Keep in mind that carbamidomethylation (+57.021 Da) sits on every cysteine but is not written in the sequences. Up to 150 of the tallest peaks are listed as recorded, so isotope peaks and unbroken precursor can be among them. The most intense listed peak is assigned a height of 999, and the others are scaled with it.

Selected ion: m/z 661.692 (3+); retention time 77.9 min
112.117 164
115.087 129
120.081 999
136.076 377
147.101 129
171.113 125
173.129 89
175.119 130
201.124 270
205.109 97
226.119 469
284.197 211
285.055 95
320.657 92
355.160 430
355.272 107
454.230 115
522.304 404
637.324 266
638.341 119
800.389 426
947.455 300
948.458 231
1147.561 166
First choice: IGLVPQEVSLFYDFTVR - 99%
Formula: C94H143N21O26; Monoisotopic mass: 1982.0513 Da; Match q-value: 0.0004
Fragment assignments: 120.081 (imm F) | 136.076 (imm Y) | 171.113 (b2) | 173.129 (internal SL-CO) | 175.119 (y1) | 201.124 (internal SL) | 226.119 (internal PQ) | 284.197 (b3) | 355.160 (internal PQE) | 454.230 (internal VPQE) | 522.304 (y4) | 637.324 (y5) | 800.389 (y6) | 947.455 (y7) | 948.458 (y7 13C) | 1147.561 (y9)

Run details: Conditions of this sample: organism: Treponema pedis; material: cell pellet. Proteins were proteolysed with trypsin. Spectra were acquired on Q Exactive.